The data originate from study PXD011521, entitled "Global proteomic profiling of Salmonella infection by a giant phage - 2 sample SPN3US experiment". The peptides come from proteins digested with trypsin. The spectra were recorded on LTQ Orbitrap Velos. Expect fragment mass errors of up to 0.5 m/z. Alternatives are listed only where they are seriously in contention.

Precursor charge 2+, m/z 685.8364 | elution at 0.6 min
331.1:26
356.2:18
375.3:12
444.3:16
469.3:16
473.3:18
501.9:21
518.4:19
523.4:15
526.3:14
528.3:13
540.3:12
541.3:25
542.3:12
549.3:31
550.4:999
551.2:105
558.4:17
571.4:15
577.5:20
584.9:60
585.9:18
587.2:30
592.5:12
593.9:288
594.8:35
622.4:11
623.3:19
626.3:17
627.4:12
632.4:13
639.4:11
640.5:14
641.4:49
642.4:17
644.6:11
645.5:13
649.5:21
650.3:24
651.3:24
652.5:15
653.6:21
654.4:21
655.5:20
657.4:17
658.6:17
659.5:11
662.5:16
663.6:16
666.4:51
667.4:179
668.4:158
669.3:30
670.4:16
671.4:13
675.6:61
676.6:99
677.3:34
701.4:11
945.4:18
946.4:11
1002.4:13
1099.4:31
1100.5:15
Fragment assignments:
y5: 587.2
y9²⁺: 501.9
y10: 1099.4
y10²⁺: 550.4
y11²⁺: 593.9
y12²⁺: 650.3
y10-H2O²⁺: 541.3
y11-H2O²⁺: 584.9
y12-H2O²⁺: 641.4
p-H2O²⁺: 676.6
y10 13C: 1100.5
Match: ALSPGPM[Oxidation]NPDISR, firm, 99%
Chemical formula: C57H95N17O20S
Calculated mass: 1369.6660 Da
Explained intensity: 54%
Bond coverage: 5 of 12
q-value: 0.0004
Residues whose order the peaks leave open: G5-N8, P9-R13